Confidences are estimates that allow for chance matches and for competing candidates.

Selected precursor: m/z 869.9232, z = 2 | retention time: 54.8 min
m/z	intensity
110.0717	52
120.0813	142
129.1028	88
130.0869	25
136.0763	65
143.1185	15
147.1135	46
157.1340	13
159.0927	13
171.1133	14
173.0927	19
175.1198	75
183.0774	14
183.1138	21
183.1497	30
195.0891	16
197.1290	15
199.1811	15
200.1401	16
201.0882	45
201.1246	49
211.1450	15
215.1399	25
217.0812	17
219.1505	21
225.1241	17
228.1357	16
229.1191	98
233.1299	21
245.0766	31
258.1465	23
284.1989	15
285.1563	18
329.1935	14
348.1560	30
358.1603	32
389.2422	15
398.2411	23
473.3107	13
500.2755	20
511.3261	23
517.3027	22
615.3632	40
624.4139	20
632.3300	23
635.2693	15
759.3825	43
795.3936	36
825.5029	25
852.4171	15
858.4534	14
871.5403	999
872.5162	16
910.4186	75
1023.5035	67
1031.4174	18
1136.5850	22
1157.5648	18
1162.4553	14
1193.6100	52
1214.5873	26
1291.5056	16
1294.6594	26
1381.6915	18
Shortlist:
1) LDESTGLIDYDQLEK	confident
Modifications: none
Theoretical neutral mass: 1737.8309 Da
Precursor error: +0.6 ppm
Matched intensity: 28%
Bond coverage: 12 of 14
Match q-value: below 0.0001
Stretches of unproven order: L1-D2, L13-E14
Annotation:
m/z 229.12: b2+
m/z 129.10: y1-H2O+
m/z 910.42: y7+
m/z 1023.50: y8+
m/z 136.08: imm. Y
m/z 1193.61: y10+
m/z 201.12: a2+
m/z 147.11: y1+
m/z 795.39: y6+
m/z 358.16: b3+
m/z 1294.66: y11+
m/z 130.09: y1-NH3+
m/z 632.33: y5+
m/z 258.15: y2-H2O+
m/z 1136.59: y9+
m/z 517.30: y4+
m/z 500.28: y4-NH3+
m/z 1381.69: y12+
m/z 389.24: y3+
m/z 284.20: int(GLI)

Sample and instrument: Proteins were subjected to digestion with trypsin. Fragmented by HCD.